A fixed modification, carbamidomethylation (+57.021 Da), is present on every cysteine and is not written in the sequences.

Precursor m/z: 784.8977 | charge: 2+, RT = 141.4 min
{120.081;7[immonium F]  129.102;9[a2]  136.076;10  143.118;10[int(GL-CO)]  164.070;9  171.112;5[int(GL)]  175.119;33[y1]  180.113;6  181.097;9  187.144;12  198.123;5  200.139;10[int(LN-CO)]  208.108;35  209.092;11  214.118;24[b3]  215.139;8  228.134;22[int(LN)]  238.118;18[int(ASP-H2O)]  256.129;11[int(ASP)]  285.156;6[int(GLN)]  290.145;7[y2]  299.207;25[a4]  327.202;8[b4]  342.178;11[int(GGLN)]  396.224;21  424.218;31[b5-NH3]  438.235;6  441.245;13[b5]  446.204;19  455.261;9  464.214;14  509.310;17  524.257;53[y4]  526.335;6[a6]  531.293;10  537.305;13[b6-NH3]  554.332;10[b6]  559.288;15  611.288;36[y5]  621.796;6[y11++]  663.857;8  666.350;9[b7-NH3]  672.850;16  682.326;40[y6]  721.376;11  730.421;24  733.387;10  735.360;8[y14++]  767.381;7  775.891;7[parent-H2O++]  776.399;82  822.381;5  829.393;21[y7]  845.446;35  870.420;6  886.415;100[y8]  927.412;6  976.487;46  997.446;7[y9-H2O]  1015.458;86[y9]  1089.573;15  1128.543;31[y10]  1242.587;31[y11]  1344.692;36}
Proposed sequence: VGGLNLEGFASPHDR
How sure: firm
Modified residues: none
Theoretical neutral mass: 1567.7743 Da
Mass error: +4.2 ppm
Backbone bonds with an ion: 12 of 14
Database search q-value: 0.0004
Observed mass: 1567.781 Da

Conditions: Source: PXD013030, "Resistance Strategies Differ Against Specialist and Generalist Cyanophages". Sample details: organism: Synechococcus; treatment: cyanophage infection. Digested with trypsin. Mass spectrometer: Q Exactive. Fragmentation method: HCD.